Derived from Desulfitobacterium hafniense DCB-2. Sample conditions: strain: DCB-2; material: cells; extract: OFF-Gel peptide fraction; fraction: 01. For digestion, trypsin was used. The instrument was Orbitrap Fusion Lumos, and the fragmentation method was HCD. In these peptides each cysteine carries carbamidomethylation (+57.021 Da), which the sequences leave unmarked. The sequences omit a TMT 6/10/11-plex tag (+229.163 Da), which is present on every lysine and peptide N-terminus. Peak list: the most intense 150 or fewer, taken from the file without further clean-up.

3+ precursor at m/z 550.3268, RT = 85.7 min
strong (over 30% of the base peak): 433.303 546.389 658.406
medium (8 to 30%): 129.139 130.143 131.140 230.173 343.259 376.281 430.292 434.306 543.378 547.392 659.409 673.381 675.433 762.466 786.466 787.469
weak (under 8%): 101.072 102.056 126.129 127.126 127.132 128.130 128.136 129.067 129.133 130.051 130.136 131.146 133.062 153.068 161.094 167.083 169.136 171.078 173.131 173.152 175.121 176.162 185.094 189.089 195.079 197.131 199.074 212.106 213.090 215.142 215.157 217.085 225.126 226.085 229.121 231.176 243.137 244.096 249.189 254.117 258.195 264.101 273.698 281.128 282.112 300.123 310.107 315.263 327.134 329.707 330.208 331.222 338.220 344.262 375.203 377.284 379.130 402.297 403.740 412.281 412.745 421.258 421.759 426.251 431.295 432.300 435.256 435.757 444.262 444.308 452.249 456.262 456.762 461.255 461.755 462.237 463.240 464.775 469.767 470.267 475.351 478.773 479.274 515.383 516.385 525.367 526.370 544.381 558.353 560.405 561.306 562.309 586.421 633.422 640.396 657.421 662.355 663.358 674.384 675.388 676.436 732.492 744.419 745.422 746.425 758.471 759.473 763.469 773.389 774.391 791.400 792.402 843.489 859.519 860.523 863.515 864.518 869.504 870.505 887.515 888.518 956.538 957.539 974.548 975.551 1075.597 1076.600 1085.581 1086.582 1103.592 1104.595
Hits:
  LSIDQTSELGK	secure
PTMs: only the fixed ones | Error: +8.3 ppm | Explained intensity: 80% | Cleavages seen: 10 of 10 | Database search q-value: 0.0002 | Protein match: Beta sliding clamp (Dhaf_0002, B8FXW7) | Residues: 291-301 | Neutral mass: 1647.959 Da
Marked peaks: 376.28 y1, 433.30 y2, 546.39 y3, 273.70 y3^2, 675.43 y4, 338.22 y4^2, 762.47 y5, 863.52 y6, 343.26 b1, 430.29 b2, 543.38 b3, 658.41 b4, 786.47 b5, 887.52 b6, 974.55 b7, 1103.59 b8, 657.42 y4-H2O, 329.71 y4-NH3^2, 412.28 b2-H2O, 525.37 b3-H2O, 640.40 b4-H2O, 869.50 b6-H2O, 956.54 b7-H2O, 1085.58 b8-H2O, 315.26 a1, 402.30 a2, 515.38 a3, 758.47 a5, 859.52 a6, 1075.60 a8, 161.09 int. TS-CO, 171.08 int. TS-H2O, 189.09 int. TS, 199.07 int. SE-H2O, 215.14 int. EL-CO, 217.09 int. SE, 225.13 int. EL-H2O, 229.12 int. ID, 243.14 int. EL, 244.10 int. DQ, 101.07 immonium Q, 102.06 immonium E, 230.17 cleaved tag, 126.13 tag reporter, 127.13 tag reporter, 127.13 tag reporter, 128.13 tag reporter, 128.14 tag reporter, 129.13 tag reporter, 129.14 tag reporter, 130.14 tag reporter, 130.14 tag reporter, 131.14 tag reporter, 131.15 tag reporter, 231.18 cleaved tag 13C, 330.21 y4-NH3^2 13C, 344.26 b1 13C, 377.28 y1 13C, 431.30 b2 13C, 432.30 b2 13C2, 434.31 y2 13C, 516.39 a3 13C, 526.37 b3-H2O 13C, 544.38 b3 13C, 547.39 y3 13C, 659.41 b4 13C, 676.44 y4 13C, 759.47 a5 13C, 763.47 y5 13C, 787.47 b5 13C, 860.52 a6 13C, 864.52 y6 13C, 870.51 b6-H2O 13C, 888.52 b6 13C, 957.54 b7-H2O 13C, 975.55 b7 13C, 1076.60 a8 13C, 1086.58 b8-H2O 13C, 1104.60 b8 13C